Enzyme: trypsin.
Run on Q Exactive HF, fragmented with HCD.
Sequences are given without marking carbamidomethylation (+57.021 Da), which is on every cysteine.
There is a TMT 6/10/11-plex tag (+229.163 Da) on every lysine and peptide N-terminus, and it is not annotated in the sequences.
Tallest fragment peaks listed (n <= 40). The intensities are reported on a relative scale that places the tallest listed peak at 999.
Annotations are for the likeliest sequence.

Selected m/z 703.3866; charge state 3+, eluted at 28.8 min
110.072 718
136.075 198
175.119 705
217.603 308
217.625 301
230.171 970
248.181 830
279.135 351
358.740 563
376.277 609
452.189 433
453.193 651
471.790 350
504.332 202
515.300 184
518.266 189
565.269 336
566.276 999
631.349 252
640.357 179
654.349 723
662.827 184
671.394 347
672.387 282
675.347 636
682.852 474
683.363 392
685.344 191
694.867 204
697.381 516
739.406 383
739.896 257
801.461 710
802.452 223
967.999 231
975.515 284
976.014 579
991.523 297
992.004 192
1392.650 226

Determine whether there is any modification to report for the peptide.
The answer is no.

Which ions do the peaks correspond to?
136.075 is imm Y | 175.119 is y1+ | 230.171 is whole tag | 358.740 is b2++ | 471.790 is b4++ | 515.300 is b5++ | 518.266 is y4+ | 631.349 is y5+ | 654.349 is b7++ | 682.852 is b8++ | 697.381 is precursor-H2O+++ | 739.406 is b9++ | 801.461 is y7+ | 1392.650 is y12+

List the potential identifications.
KEPESYDGIITNQR (99%)

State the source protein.
Laccase domain containing 1 (Lacc1, A0ABK0LVZ9), residues 260 to 273.

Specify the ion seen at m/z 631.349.
m/z 631.349 is identified as y5+, representing the last 5 residues (ITNQR), charge 1+.

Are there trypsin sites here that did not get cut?
1: after K1.

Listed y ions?
y1, y4, y5, y7 and y12.